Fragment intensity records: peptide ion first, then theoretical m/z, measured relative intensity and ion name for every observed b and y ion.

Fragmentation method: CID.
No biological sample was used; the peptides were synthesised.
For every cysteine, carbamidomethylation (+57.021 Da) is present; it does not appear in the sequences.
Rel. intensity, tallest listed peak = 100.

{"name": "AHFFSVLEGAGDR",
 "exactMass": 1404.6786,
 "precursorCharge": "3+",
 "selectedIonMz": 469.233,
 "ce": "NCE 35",
 "msms": {"530.2665": [100.0, "b_10++"], "401.7159": [71.2, "b_7++"], "347.1674": [64.1, "y_3"], "475.2259": [53.3, "y_5"], "452.2302": [48.1, "y_9++"], "604.2686": [36.3, "y_6"], "494.7480": [32.2, "b_9++"], "689.3406": [28.4, "b_6"], "359.1799": [26.3, "y_7++"], "418.2045": [24.2, "y_4"], "802.4246": [20.7, "b_7"], "558.7773": [14.6, "b_11++"], "302.6379": [14.4, "y_6++"], "345.1739": [9.2, "b_6++"], "356.1717": [7.1, "b_3"], "290.1459": [6.3, "y_2"], "590.2722": [6.2, "b_5"], "175.1190": [5.4, "y_1"], "616.2908": [5.0, "b_12++"], "667.8280": [3.7, "y_12++"], "599.2986": [3.3, "y_11++"], "209.6059": [3.3, "y_4++"], "717.3526": [3.0, "y_7"], "525.7643": [2.8, "y_10++"], "238.1166": [1.9, "y_5++"], "503.2401": [1.5, "b_4"], "988.4887": [1.2, "b_9"], "252.1237": [0.8, "b_4++"], "931.4672": [0.5, "b_8"], "145.5766": [0.2, "y_2++"]}}

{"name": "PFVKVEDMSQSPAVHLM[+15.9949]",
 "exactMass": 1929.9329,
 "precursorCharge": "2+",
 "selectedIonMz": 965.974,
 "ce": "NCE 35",
 "msms": {"883.4507": [100.0, "b_16++"], "815.4298": [93.4, "b_7"], "1116.5176": [92.9, "y_10"], "1248.5929": [79.4, "b_11"], "683.3545": [76.4, "y_6"], "770.3865": [69.2, "y_7"], "1360.5872": [64.1, "y_12"], "1161.5609": [61.4, "b_10"], "1231.5446": [55.0, "y_11"], "946.4703": [51.7, "b_8"], "985.4772": [51.1, "y_9"], "794.3789": [43.4, "y_14++"], "1459.6555": [41.9, "y_13"], "1515.7512": [41.8, "b_14"], "826.9087": [33.4, "b_15++"], "416.1962": [32.8, "y_3"], "700.4028": [29.8, "b_6"], "1033.5023": [26.9, "b_9"], "571.3602": [26.7, "b_5"], "843.9131": [24.4, "y_15++"], "472.2918": [23.4, "b_4"], "898.4451": [18.2, "y_8"], "344.1969": [14.0, "b_3"], "1416.6827": [12.6, "b_13"], "917.4473": [11.8, "y_16++"], "515.2646": [11.5, "y_4"], "730.3314": [8.7, "y_13++"], "1587.7505": [7.5, "y_14"], "1345.6456": [7.0, "b_12"], "1652.8101": [6.6, "b_15"], "586.3018": [5.7, "y_5"], "708.8450": [5.5, "b_13++"], "758.3792": [5.1, "b_14++"], "680.7972": [4.4, "y_12++"], "673.3265": [3.9, "b_12++"], "517.2548": [3.9, "b_9++"], "493.2422": [3.8, "y_9++"], "581.2841": [2.6, "b_10++"], "616.2759": [2.2, "y_11++"], "279.1373": [2.1, "y_2"], "1686.8190": [2.0, "y_15"], "1765.8942": [0.7, "b_16"], "1833.8873": [0.7, "y_16"]}}

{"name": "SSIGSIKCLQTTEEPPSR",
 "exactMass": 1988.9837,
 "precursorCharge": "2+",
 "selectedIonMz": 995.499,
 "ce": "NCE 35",
 "msms": {"456.2565": [100.0, "y_4"], "1534.7417": [71.9, "b_14"], "1317.6104": [70.1, "y_11"], "1445.7053": [47.7, "y_12"], "916.4371": [41.1, "y_8"], "1044.4956": [25.7, "y_9"], "1157.5797": [25.3, "y_10"], "908.4433": [22.0, "b_17++"], "908.4671": [22.0, "y_16++"], "815.3893": [21.9, "y_7"], "723.3563": [21.0, "y_12++"], "585.2991": [17.2, "y_5"], "946.5026": [16.8, "b_9"], "1405.6991": [14.3, "b_13"], "714.3417": [12.0, "y_6"], "1074.5612": [11.6, "b_10"], "833.4186": [11.3, "b_8"], "779.8983": [11.2, "y_13++"], "851.9250": [11.0, "y_15++"], "816.4009": [8.5, "b_15++"], "1558.7894": [6.0, "y_13"], "1175.6089": [5.5, "b_11"], "823.4143": [5.4, "y_14++"], "545.2930": [4.5, "b_6"], "1276.6566": [4.3, "b_12"], "659.3088": [3.6, "y_11++"], "1815.8793": [3.6, "b_17"], "1815.9269": [3.6, "y_16"], "1631.7946": [3.4, "b_15"], "703.3532": [3.2, "b_13++"], "673.3879": [2.9, "b_7"], "1702.8429": [2.2, "y_15"], "1645.8214": [1.3, "y_14"], "432.2089": [1.2, "b_5"], "359.2037": [1.0, "y_3"], "1728.8473": [0.6, "b_16"], "579.2935": [0.4, "y_10++"], "345.1768": [0.3, "b_4"], "288.1554": [0.2, "b_3"]}}

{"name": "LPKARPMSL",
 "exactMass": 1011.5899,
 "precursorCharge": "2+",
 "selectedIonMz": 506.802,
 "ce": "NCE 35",
 "msms": {"450.2602": [100.0, "y_8++"], "401.7338": [47.8, "y_7++"], "674.3654": [19.9, "y_6"], "802.4604": [16.0, "y_7"], "441.2549": [8.7, "b_8++"], "211.1441": [6.1, "b_2"], "603.3283": [4.5, "y_5"], "566.3773": [4.4, "b_5"], "447.2272": [4.2, "y_4"], "899.5131": [3.1, "y_8"], "397.7389": [2.7, "b_7++"], "339.2391": [2.3, "b_3"], "410.2762": [2.1, "b_4"], "219.1339": [1.8, "y_2"], "302.1678": [1.2, "y_5++"], "794.4705": [1.0, "b_7"], "881.5026": [0.8, "b_8"], "350.1744": [0.6, "y_3"], "332.2187": [0.2, "b_6++"], "663.4301": [0.2, "b_6"]}}

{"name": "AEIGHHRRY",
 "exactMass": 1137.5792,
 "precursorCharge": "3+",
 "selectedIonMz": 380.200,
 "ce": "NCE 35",
 "msms": {"469.7570": [100.0, "y_7++"], "413.2150": [24.7, "y_6++"], "201.0870": [16.0, "b_2"], "534.2783": [11.7, "y_8++"], "182.0812": [6.1, "y_1"], "316.1748": [4.2, "y_4++"], "314.1711": [2.8, "b_3"], "323.1588": [1.5, "b_6++"], "508.2514": [0.3, "b_5"], "801.4114": [0.2, "b_7"], "247.6453": [0.2, "y_3++"]}}

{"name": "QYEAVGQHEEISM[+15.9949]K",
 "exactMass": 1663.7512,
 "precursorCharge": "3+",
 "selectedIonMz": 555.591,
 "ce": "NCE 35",
 "msms": {"537.7479": [100.0, "y_9++"], "622.8006": [53.6, "y_11++"], "623.3069": [53.6, "y_5"], "587.2820": [36.3, "y_10++"], "687.3219": [25.4, "y_12++"], "445.2078": [15.1, "y_7++"], "752.3495": [11.2, "y_6"], "759.8301": [9.2, "b_13++"], "494.2643": [6.6, "y_4"], "768.8536": [5.1, "y_13++"], "381.1802": [4.7, "y_3"], "509.2371": [4.7, "y_8++"], "457.2118": [4.1, "b_8++"], "889.4084": [3.5, "y_7"], "591.2773": [2.8, "b_5"], "642.7964": [2.1, "b_11++"], "292.1292": [2.0, "b_2"], "648.2988": [1.7, "b_6"], "586.2543": [1.4, "b_10++"], "294.1482": [1.3, "y_2"], "421.1718": [1.1, "b_3"], "492.2089": [1.0, "b_4"], "686.3124": [0.9, "b_12++"], "521.7331": [0.8, "b_9++"], "776.3574": [0.5, "b_7"], "1074.4884": [0.4, "y_9"], "312.1571": [0.3, "y_5++"], "913.4163": [0.1, "b_8"], "1017.4670": [0.1, "y_8"]}}

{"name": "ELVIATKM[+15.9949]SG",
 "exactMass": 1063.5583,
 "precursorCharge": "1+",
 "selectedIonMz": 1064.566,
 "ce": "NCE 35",
 "msms": {"902.5016": [100.0, "b_8"], "989.5336": [70.9, "b_9"], "610.2865": [67.0, "y_6"], "539.2494": [57.5, "y_5"], "723.3705": [54.0, "y_7"], "627.3712": [47.8, "b_6"], "755.4662": [43.8, "b_7"], "438.2017": [27.6, "y_4"], "526.3235": [23.3, "b_5"], "822.4390": [21.8, "y_8"], "455.2864": [12.2, "b_4"], "935.5230": [9.9, "y_9"], "342.2024": [5.9, "b_3"], "310.1067": [2.7, "y_3"]}}

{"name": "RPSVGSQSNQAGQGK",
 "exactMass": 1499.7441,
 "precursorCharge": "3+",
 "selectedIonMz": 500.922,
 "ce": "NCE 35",
 "msms": {"521.2573": [100.0, "b_10++"], "460.2514": [100.0, "y_5"], "556.7758": [97.2, "b_11++"], "649.3158": [82.9, "b_13++"], "389.2143": [69.3, "y_4"], "400.2065": [50.3, "b_8++"], "457.2279": [46.2, "b_9++"], "588.3100": [40.9, "y_6"], "789.3849": [36.2, "y_8"], "702.3529": [33.6, "y_7"], "356.6905": [30.2, "b_7++"], "395.1961": [29.8, "y_8++"], "712.3737": [28.2, "b_7"], "204.1343": [23.1, "y_2"], "585.2865": [18.6, "b_12++"], "351.6801": [16.1, "y_7++"], "584.3151": [15.5, "b_6"], "677.8265": [13.2, "b_14++"], "799.4057": [10.2, "b_8"], "440.2616": [9.8, "b_4"], "459.2254": [9.6, "y_9++"], "254.1611": [8.8, "b_2"], "292.6612": [8.2, "b_6++"], "624.3024": [7.4, "y_13++"], "332.1928": [7.1, "y_3"], "531.2521": [4.7, "y_11++"], "913.4486": [4.2, "b_9"], "294.6586": [3.3, "y_6++"], "249.1452": [1.8, "b_5++"], "341.1932": [1.7, "b_3"], "497.2831": [1.5, "b_5"], "195.1108": [0.9, "y_4++"], "580.7864": [0.8, "y_12++"], "147.1128": [0.8, "y_1"], "672.8287": [0.6, "y_14++"], "1061.4971": [0.3, "y_11"], "220.6344": [0.2, "b_4++"], "917.4435": [0.2, "y_9"], "171.1002": [0.1, "b_3++"], "1112.5443": [0.1, "b_11"]}}